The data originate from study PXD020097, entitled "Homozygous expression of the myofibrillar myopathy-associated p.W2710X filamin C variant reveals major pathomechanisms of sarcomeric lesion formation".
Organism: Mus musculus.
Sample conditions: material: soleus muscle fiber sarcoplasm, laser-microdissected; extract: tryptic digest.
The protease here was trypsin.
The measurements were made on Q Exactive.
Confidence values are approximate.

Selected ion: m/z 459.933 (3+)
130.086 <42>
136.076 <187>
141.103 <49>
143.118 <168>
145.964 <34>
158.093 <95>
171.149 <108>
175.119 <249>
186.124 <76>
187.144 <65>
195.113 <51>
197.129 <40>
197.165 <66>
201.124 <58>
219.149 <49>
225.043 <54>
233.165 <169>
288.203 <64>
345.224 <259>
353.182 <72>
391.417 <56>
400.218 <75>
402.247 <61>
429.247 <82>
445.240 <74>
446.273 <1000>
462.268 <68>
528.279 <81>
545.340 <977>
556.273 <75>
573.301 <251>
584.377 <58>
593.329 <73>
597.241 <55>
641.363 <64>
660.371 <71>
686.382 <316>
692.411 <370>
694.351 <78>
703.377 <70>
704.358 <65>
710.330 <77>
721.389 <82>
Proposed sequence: [Carbamidomethyl]-KTSAQLFVTGIR - fair, 80%; alternatively K[Carbamidomethyl]TSAQLFVTGIR - speculative, 5%
Too few site-determining ions to place the modification firmly.
From protein: Titin (Ttn, A2ASS6)
Taxon: Mus musculus
Precursor neutral mass: 1376.777 Da
Interpreted peaks for the leading candidate:
446.273  y4+
545.340  y5+
692.411  y6+
686.382  b6+
345.224  y3+
573.301  b5+
175.119  y1+
158.093  y1-NH3+
429.247  y4-NH3+
186.124  b1+
556.273  b5-NH3+
400.218  int. SAQL
445.240  b4+
593.329  b11-H2O++
288.203  y2+
201.124  int. VT